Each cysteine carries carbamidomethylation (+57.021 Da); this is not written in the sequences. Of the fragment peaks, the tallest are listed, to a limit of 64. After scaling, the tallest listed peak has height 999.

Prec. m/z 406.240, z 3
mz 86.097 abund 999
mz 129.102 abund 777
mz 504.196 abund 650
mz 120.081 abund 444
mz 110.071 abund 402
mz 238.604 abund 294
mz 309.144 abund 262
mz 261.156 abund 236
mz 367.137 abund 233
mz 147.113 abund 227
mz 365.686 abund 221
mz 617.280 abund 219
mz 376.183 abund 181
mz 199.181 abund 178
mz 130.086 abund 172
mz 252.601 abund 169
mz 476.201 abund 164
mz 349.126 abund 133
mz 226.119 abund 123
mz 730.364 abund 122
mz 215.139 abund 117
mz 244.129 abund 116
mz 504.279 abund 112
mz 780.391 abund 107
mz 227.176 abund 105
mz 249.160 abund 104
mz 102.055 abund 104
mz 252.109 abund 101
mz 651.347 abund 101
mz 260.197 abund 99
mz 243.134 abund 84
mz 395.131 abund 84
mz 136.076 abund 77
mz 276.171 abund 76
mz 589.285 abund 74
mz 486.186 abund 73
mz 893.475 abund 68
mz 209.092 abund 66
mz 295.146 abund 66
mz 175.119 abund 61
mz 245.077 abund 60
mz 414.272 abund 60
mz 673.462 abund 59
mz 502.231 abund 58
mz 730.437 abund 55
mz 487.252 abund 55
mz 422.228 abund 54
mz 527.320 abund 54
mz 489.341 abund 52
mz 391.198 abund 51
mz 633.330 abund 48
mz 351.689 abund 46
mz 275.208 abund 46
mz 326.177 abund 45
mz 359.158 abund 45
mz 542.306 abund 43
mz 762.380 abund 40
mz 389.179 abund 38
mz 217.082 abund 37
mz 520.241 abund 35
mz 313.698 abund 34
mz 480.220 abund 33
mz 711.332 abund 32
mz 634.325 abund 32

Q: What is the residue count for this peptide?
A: Residues: 10.

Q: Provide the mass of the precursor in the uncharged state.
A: The m/z less the proton mass (1.00728), all multiplied by 3, is 1215.698 Da.

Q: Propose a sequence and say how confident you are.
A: KN(+0.98)FPEIVQKI (90%)

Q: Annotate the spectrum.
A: 260.197 (y2) | 276.171 (y7+++) | 244.129 (b2) | 391.198 (b3) | 617.280 (b5) | 309.144 (b5++) | 730.364 (b6) | 365.686 (b6++) | 226.119 (b2-H2O) | 589.285 (a5) | 487.252 (int FPEI) | 86.097 (L/I immonium) | 102.055 (E immonium) | 120.081 (F immonium)